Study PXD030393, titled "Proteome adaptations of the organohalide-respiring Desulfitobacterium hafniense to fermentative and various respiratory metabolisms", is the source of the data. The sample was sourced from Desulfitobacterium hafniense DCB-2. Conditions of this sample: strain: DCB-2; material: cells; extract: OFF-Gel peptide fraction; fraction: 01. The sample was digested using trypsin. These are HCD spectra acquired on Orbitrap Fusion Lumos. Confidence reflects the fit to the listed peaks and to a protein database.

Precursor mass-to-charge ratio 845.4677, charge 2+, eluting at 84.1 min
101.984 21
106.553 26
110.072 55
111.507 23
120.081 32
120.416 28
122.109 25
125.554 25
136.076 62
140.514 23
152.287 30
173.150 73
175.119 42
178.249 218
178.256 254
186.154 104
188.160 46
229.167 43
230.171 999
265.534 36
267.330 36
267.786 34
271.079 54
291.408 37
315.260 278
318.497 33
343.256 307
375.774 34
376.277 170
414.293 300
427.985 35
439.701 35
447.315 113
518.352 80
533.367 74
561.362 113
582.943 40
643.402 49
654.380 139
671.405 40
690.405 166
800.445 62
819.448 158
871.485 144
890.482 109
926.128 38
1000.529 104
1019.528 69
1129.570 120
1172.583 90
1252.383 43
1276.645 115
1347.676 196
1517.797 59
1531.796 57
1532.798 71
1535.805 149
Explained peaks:
  376.277 y1+
  447.315 y2+
  518.352 y3+
  671.405 y4+
  800.445 y5+
  871.485 y6+
  1000.529 y7+
  1129.570 y8+
  1276.645 y9+
  1347.676 y10+
  343.256 b1+
  414.293 b2+
  561.362 b3+
  690.405 b4+
  819.448 b5+
  890.482 b6+
  1019.528 b7+
  1172.583 b8+
  654.380 y4-NH3+
  315.260 a1+
  533.367 a3+
  110.072 immonium H
  120.081 immonium F
  230.171 cleaved tag
Matches: {"[TMT6plex]-IAFEEAEH[Oxidation]AAK[TMT6plex]": "strong"}
Modifications: a TMT 6/10/11-plex tag on the N-terminus, oxidation on H8 and a TMT 6/10/11-plex tag on K11
Monoisotopic mass: 1688.9139 Da
Precursor error: +4.1 ppm
Bonds covered: 10 of 10
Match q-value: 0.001
Source protein: Rubrerythrin (Dhaf_4567, B8FWS0)
Organism: Desulfitobacterium hafniense
Order not shown by the fragments: none